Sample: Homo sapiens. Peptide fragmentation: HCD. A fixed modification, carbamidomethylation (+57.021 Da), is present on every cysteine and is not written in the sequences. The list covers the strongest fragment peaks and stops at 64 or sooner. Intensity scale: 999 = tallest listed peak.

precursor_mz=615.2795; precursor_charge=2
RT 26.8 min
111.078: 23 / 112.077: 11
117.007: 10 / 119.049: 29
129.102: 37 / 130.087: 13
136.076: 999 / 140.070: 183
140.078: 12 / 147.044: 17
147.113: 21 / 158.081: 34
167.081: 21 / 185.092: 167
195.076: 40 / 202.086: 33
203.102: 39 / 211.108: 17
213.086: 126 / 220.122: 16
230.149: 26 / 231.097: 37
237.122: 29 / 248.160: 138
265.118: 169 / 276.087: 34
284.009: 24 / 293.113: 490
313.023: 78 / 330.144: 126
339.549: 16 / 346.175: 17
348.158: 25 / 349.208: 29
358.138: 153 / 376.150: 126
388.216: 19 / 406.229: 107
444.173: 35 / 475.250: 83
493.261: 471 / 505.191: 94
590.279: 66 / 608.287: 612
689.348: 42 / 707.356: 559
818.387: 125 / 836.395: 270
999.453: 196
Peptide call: ETYEVDSGTTK
Confidence: 99%
Other candidates: none
Mods: none
Chemical formula: C51H80N12O23
Error: -1.2 ppm
Protein's organism: Homo sapiens
Residues whose order the peaks leave open: E1-T2
What each peak is: 147.113 = y1, 248.160 = y2, 349.208 = y3, 406.229 = y4, 493.261 = y5, 608.287 = y6, 707.356 = y7, 836.395 = y8, 999.453 = y9, 231.097 = b2, 129.102 = y1-H2O, 130.087 = y1-NH3, 230.149 = y2-H2O, 388.216 = y4-H2O, 475.250 = y5-H2O, 590.279 = y6-H2O, 689.348 = y7-H2O, 818.387 = y8-H2O, 213.086 = b2-H2O, 376.150 = b3-H2O, 505.191 = b4-H2O, 203.102 = a2, 237.122 = int TY-CO, 265.118 = int TY, 293.113 = int YE, 136.076 = imm Y